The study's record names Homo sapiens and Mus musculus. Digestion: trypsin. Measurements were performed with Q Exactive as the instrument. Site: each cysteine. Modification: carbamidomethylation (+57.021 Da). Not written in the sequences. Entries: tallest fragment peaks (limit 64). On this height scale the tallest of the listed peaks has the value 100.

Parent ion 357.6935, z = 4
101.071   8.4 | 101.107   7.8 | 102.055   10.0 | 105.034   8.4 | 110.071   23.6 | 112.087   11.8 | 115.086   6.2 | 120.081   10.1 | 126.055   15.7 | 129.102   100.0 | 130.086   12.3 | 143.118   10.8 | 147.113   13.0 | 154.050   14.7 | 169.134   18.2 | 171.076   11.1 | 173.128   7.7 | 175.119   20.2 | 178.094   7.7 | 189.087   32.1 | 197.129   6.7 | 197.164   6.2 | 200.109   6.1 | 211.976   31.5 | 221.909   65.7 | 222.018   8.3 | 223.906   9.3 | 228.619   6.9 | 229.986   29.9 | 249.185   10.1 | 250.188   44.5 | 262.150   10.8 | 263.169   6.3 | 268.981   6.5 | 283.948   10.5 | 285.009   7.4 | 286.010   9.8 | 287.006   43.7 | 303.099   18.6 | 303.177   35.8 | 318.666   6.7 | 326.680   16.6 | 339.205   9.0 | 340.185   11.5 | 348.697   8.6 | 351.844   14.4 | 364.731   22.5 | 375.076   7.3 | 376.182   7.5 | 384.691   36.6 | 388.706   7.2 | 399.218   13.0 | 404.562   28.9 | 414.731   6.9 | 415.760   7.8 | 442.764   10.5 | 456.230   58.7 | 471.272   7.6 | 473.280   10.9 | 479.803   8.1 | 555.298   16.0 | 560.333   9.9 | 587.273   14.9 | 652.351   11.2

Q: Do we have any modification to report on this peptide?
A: No modification to report.

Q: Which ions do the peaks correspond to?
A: 175.119 y1; 262.150 y2; 200.109 y3++; 456.230 y4; 228.619 y4++; 555.298 y5; 652.351 y6; 326.680 y6++; 404.562 y10+++; 388.706 b6++; 189.087 a2; 560.333 int FRKQ; 101.071 Imm-Q; 101.107 Imm-K; 102.055 Imm-E; 110.071 Imm-H; 112.087 Imm-R-NH3; 120.081 Imm-F

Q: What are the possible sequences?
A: SEFRKQPVGHSR
Certainty: near certain, 99%

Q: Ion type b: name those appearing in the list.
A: b6.